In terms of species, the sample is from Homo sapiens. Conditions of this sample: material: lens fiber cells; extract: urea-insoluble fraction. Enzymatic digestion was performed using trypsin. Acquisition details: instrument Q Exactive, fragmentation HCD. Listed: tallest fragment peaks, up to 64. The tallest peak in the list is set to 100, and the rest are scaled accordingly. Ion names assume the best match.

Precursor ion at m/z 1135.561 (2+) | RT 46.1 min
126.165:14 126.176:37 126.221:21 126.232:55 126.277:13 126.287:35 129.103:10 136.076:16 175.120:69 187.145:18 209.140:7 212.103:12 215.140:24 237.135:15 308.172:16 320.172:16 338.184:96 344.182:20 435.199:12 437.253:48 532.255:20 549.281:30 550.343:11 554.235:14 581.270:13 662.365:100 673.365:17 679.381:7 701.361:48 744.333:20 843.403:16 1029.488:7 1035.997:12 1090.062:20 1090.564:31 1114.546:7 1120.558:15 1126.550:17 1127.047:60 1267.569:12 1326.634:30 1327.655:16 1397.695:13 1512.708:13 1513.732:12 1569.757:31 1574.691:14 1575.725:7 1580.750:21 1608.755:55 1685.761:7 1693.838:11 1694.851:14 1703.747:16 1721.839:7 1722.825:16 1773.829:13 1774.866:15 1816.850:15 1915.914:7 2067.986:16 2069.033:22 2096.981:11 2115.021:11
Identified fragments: 175.120 [y1], 549.281 [y4], 662.365 [y5], 1569.757 [y12], 338.184 [b3], 437.253 [b4], 701.361 [b6], 1608.755 [b13], 1721.839 [b14], 435.199 [y3-NH3], 532.255 [y4-NH3], 1703.747 [y13-NH3], 1816.850 [y14-NH3], 320.172 [b3-H2O], 1915.914 [b16-NH3], 673.365 [a6], 1580.750 [a13], 1693.838 [a14], 1126.550 [precursor-H2O²⁺], 1127.047 [precursor-NH3²⁺], 209.140 [int(HV-CO)], 212.103 [int(PN)], 237.135 [int(HV)], 136.076 [Imm-Y], 1694.851 [a14 M+1]
Hits:
1. SLHVLEGC(+57.02)WVLYELPNYR with a sodium ion in place of a proton (+21.982 Da); the site is not settled (confidence 0.35)
2. other (confidence 0.65)
Observed mass: 2269.107 Da